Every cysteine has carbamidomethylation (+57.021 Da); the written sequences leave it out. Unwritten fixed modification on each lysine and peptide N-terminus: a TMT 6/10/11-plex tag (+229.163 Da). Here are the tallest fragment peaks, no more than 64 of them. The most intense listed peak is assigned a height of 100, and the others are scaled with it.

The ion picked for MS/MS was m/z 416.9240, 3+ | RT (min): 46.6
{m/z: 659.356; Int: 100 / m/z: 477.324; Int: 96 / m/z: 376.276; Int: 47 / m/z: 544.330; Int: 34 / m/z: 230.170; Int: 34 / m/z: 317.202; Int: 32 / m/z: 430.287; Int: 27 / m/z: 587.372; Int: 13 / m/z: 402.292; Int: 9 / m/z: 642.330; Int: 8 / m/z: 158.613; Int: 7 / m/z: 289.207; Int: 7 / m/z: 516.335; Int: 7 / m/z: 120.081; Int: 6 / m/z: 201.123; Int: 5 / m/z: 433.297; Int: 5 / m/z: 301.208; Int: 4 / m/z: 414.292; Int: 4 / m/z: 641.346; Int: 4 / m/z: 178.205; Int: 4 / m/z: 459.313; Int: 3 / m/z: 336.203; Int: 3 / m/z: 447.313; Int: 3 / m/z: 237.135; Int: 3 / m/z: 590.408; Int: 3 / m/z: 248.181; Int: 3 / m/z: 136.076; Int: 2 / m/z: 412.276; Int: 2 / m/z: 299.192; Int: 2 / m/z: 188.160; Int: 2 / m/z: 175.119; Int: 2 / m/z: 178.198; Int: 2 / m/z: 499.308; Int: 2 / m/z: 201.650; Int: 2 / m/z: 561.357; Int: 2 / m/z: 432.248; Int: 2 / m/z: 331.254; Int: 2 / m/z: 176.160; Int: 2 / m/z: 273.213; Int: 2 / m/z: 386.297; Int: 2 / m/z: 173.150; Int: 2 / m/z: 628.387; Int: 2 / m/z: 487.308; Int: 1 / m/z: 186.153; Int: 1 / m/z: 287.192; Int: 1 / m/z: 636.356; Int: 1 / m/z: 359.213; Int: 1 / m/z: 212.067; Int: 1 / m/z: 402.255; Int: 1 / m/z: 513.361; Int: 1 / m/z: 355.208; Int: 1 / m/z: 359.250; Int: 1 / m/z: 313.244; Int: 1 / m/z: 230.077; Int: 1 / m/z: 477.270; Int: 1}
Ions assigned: 376.276 (y1 +K), 477.324 (y2 +T), 590.408 (y3 +I), 317.202 (b1 +S), 430.287 (b2 +L), 544.330 (b3 +N), 659.356 (b4 +D), 359.250 (y1-NH3), 459.313 (y2-H2O), 287.192 (y3-NH3²⁺), 412.276 (b2-H2O), 641.346 (b4-H2O), 642.330 (b4-NH3), 289.207 (a1), 402.292 (a2), 516.335 (a3), 230.077 (internal-ND), 230.170 (tag ion)
Peptide matches: {"SLNDITK": "98%"}
PTMs: only the fixed ones; Share of listed intensity explained: 81%; Bond coverage: 6 of 6; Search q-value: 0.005; Protein: ATP synthase peripheral stalk subunit OSCP, mitochondrial (Atp5po, Q9DB20); Residues whose order the peaks leave open: none

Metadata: In terms of species, the sample is from Mus musculus. Sample conditions: run type: fraction series; material: liver; genotype: Hlcs floxed; time: 24 h fasted; tmt mix: eGFP-injected control and iCre-injected Hlcs liver knockout; fraction: 6. Protease: trypsin. These are HCD spectra acquired on Orbitrap Fusion Lumos.